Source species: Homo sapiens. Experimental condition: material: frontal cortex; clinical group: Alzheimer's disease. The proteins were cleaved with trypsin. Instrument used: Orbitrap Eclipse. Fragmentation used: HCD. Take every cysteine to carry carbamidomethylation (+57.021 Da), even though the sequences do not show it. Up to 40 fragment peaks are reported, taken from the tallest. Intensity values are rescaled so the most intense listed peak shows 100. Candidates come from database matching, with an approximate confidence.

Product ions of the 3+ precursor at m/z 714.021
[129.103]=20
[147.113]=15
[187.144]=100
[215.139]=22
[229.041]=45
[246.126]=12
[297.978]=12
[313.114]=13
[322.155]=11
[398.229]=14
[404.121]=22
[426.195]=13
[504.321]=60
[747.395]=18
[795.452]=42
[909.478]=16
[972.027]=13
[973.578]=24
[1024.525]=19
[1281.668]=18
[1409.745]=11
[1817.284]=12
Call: TLDQCIQTGVDNPGHPFIK
Confidence in the match: 90%
Chemical formula: C93H146N26O30S
Monoisotopic mass: 2139.0419 Da
Matched intensity: 60%
Bonds covered: 7 of 18
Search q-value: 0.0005
Measured neutral mass: 2139.041 Da
Specificity: one end was not made by the enzyme
Residues whose order the peaks leave open: T1-L2, D3-I6, T8-V10, D11-N12, P13-H15, P16-I18
Identified fragments: 129.103 -> y1-H2O, 147.113 -> y1, 187.144 -> a2, 215.139 -> b2, 398.229 -> y7++, 504.321 -> y4, 795.452 -> y7, 1024.525 -> y9, 1281.668 -> y12, 1409.745 -> y13